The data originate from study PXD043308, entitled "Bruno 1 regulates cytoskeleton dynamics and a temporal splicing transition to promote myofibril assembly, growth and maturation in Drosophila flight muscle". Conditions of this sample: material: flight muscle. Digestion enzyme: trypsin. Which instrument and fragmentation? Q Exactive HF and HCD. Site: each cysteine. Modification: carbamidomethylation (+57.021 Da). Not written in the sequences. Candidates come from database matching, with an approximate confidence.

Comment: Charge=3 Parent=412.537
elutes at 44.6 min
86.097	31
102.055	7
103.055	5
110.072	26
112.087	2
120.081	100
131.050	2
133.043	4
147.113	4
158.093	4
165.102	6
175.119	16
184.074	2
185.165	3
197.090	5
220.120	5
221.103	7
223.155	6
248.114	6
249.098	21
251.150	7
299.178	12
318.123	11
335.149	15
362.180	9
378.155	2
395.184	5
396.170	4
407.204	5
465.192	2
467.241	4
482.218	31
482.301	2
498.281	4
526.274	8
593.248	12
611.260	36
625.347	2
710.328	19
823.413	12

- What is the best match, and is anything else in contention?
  {"FQHLVEFCR": "99%"}

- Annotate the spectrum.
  [(175.119, "y1 +R"), (335.149, "y2 +C"), (482.218, "y3 +F"), (611.260, "y4 +E"), (710.328, "y5 +V"), (823.413, "y6 +L"), (526.274, "b4"), (625.347, "b5 +V"), (158.093, "y1-NH3"), (318.123, "y2-NH3"), (465.192, "y3-NH3"), (593.248, "y4-H2O"), (395.184, "b3-H2O"), (396.170, "b3-NH3"), (498.281, "a4"), (223.155, "int(HL-CO)"), (251.150, "int(HL)"), (86.097, "imm L/I"), (102.055, "imm E"), (110.072, "imm H"), (112.087, "imm R-NH3"), (120.081, "imm F"), (133.043, "imm C(cam)")]

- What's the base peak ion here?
  m/z 120.081 = imm F; the immonium ion of phenylalanine.

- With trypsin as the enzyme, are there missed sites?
  No site was missed.

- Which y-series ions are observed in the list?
  y1, y2, y3, y4, y5 and y6.